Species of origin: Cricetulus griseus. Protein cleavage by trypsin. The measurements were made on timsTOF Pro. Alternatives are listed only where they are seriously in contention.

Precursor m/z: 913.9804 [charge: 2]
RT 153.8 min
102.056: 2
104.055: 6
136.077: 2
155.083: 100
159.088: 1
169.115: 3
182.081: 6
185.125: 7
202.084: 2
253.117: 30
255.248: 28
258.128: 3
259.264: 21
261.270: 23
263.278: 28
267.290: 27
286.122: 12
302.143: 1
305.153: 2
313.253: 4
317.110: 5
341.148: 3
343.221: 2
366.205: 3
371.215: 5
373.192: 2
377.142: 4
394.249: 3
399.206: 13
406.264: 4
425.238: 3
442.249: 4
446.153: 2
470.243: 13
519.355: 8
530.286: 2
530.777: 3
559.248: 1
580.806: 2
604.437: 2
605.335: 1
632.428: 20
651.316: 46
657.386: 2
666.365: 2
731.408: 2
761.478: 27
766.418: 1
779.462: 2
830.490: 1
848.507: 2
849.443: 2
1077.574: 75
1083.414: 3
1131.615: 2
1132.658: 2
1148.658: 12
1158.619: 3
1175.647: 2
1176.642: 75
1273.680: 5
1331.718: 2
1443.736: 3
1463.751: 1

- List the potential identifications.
  1. [TMTpro]-TILESNDVPGMLAY: confident

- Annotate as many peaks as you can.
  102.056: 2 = imm. E
104.055: 6 = imm. M
136.077: 2 = imm. Y
155.083: 100 = int. PG
159.088: 1 = unknown
169.115: 3 = unknown
182.081: 6 = y1
185.125: 7 = unknown
202.084: 2 = int. SN
253.117: 30 = y2
255.248: 28 = unknown
258.128: 3 = unknown
259.264: 21 = unknown
261.270: 23 = unknown
263.278: 28 = unknown
267.290: 27 = unknown
286.122: 12 = int. PGM
302.143: 1 = unknown
305.153: 2 = unknown
313.253: 4 = unknown
317.110: 5 = int. SND
341.148: 3 = unknown
343.221: 2 = unknown
366.205: 3 = y3
371.215: 5 = unknown
373.192: 2 = int. GMLA
377.142: 4 = unknown
394.249: 3 = unknown
399.206: 13 = int. PGML
406.264: 4 = b1
425.238: 3 = unknown
442.249: 4 = unknown
446.153: 2 = int. ESND
470.243: 13 = int. PGMLA
519.355: 8 = b2
530.286: 2 = unknown
530.777: 3 = unknown
559.248: 1 = unknown
580.806: 2 = unknown
604.437: 2 = a3
605.335: 1 = unknown
632.428: 20 = b3
651.316: 46 = y6
657.386: 2 = unknown
666.365: 2 = unknown
731.408: 2 = unknown
761.478: 27 = b4
766.418: 1 = unknown
779.462: 2 = unknown
830.490: 1 = b5-18
848.507: 2 = b5
849.443: 2 = unknown
1077.574: 75 = b7
1083.414: 3 = unknown
1131.615: 2 = unknown
1132.658: 2 = unknown
1148.658: 12 = unknown
1158.619: 3 = b8-18
1175.647: 2 = unknown
1176.642: 75 = b8
1273.680: 5 = b9
1331.718: 2 = unknown
1443.736: 3 = b11-18
1463.751: 1 = unknown